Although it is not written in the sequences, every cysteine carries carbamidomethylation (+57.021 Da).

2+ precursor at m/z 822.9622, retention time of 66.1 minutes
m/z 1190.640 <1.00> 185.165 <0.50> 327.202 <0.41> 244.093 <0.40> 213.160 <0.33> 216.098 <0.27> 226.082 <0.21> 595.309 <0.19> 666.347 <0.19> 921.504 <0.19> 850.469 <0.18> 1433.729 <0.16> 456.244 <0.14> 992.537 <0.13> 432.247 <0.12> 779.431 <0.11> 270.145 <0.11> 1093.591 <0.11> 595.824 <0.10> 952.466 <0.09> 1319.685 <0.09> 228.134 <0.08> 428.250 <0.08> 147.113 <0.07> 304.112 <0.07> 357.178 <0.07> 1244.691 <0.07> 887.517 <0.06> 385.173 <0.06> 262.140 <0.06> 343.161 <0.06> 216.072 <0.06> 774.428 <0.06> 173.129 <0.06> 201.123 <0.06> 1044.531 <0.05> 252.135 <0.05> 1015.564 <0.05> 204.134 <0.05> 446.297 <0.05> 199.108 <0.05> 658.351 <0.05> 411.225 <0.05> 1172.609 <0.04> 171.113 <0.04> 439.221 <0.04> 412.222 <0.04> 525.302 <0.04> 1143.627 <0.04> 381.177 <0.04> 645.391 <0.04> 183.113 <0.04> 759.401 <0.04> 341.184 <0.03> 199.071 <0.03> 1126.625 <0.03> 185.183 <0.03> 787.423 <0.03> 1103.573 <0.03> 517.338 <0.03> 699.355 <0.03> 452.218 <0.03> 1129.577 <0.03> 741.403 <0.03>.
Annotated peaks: y1 +K 147.113 | y4 +SIV 446.297 | y5 +A 517.338 | y6 +Q 645.391 | y7 +E 774.428 | y8 +L 887.517 | y9 +Q 1015.564 | y10 +Q 1143.627 | y11 +T 1244.691 | b2 +VT 201.123 | y10-NH3 1126.625 | b2-H2O 183.113 | b3-H2O 270.145 | a2 173.129
Peptide call: VTSLTQQLEQASIVK (fairly confident)
PTMs: none
Calculated monoisotopic mass: 1643.9094 Da
Matched intensity: 11%
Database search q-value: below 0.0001
From protein: Desmoplakin (DSP, E1BKT9)
Organism: Bos taurus
Probably mixed in: VINEPTAAALAYGLDK, charge 2, m/z 823.44; its peaks: b2 213.160 | y2 262.140 | b3 327.202 | y4 432.247 | b4 456.244 | y5 595.309 | y6 666.347 | y7 779.431 | y8 850.469 | y9 921.504 | y10 992.537 | y11 1093.591 | y12 1190.640 | y13 1319.685 | y14 1433.729

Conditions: The origin of the sample is Bos taurus. Sample details: material: anterior pituitary; time: 21 weeks of age. enzyme=trypsin. Acquisition details: instrument Q Exactive HF, fragmentation HCD.